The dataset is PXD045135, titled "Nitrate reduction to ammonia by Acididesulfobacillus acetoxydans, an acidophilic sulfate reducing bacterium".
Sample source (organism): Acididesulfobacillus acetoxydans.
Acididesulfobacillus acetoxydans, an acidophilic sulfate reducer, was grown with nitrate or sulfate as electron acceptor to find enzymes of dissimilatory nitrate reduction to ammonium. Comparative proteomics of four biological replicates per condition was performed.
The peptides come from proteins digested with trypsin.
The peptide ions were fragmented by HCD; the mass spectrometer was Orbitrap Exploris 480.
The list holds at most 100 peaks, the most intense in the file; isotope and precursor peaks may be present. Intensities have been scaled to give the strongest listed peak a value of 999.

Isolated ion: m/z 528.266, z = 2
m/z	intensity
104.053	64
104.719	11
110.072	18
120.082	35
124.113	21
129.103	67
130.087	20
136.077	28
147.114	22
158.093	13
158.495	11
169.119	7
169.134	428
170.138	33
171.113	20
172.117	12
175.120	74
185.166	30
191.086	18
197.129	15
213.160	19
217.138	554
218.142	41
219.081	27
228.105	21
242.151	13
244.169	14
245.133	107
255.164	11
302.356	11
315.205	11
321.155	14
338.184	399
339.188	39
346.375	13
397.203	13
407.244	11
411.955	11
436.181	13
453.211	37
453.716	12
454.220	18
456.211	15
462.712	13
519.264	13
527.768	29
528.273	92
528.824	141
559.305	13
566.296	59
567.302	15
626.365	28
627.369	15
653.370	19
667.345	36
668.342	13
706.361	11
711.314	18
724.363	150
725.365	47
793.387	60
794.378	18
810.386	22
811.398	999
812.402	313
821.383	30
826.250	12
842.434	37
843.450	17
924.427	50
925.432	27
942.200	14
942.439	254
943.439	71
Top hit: IMSGTIDYR
Probability correct: 99%
Monoisotopic mass: 1054.5117 Da
Cleavages seen: 8 of 8
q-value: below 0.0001
From protein: Hydantoinase/oxoprolinase (DEACI_2604, A0A8S0VXI1)
Organism: Acididesulfobacillus acetoxydans
Observed mass: 1054.517 Da
Peak annotations: y1 (175.120); y2 (338.184); y3 (453.211); y4 (566.296); y5 (667.345); y6 (724.363); y7 (811.398); y8 (942.439); b2 (245.133); y1-NH3 (158.093); y2-NH3 (321.155); y3-NH3 (436.181); y6-H2O (706.361); y7-H2O (793.387); y7-NH3 (794.378); y8-H2O (924.427); a2 (217.138); prec-H2O 2+ (519.264); internal MS-CO (191.086); internal MS (219.081); imm(M) (104.053); imm(Y) (136.077); a2 iso1 (218.142); y2 iso1 (339.188); y4 iso1 (567.302); y6 iso1 (725.365); y7 iso1 (812.402); y8-H2O iso1 (925.432); y8 iso1 (943.439)